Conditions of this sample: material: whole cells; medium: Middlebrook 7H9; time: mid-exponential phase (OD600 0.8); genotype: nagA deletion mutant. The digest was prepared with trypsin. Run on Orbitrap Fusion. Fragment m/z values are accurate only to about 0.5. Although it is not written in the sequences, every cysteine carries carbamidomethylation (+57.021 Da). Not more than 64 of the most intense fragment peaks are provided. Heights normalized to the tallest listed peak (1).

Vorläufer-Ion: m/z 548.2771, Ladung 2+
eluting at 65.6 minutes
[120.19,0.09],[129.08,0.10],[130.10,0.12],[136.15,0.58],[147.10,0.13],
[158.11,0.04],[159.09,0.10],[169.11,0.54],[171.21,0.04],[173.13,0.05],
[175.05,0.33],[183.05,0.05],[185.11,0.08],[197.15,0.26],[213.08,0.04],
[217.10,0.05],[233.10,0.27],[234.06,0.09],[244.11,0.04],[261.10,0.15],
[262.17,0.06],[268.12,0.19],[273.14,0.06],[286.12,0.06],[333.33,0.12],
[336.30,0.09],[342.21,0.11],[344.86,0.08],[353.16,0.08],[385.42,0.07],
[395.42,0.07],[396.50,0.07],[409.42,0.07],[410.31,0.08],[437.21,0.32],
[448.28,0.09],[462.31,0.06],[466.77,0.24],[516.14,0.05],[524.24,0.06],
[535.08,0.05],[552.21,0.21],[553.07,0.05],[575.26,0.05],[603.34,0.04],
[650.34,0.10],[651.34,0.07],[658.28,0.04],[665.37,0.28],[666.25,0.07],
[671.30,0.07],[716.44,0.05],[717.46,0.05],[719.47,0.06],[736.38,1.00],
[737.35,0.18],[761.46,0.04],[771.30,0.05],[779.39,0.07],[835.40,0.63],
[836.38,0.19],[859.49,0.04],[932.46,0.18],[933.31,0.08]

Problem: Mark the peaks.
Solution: {"175.05": "y_1", "437.21": "y_3", "552.21": "y_4", "665.37": "y_5", "333.33": "y_5^2", "736.38": "y_6", "835.40": "y_7", "932.46": "y_8", "466.77": "y_8^2", "261.10": "b_2", "158.11": "y_1-NH3", "273.14": "y_2-NH3", "244.11": "b_2-NH3", "342.21": "b_3-H2O", "233.10": "a_2", "120.19": "immonium F", "553.07": "y_4 M+1", "666.25": "y_5 M+1", "737.35": "y_6 M+1", "836.38": "y_7 M+1", "933.31": "y_8 M+1"}

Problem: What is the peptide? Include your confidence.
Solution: YPVALDFDR (confidence 99%)

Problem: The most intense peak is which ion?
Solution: That's y_6 at m/z 736.38, in other words the last 6 residues (ALDFDR), charge 1+.

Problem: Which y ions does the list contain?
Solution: y1, y3, y4, y5, y6, y7 and y8.

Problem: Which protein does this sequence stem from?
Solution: Non-ribosomal peptide synthetase (mps1, Q3L892), residues 2829 to 2837 (shared; other genes: 1).

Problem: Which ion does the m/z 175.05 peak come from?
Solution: m/z 175.05 is y_1: the last residue (R), charge 1+.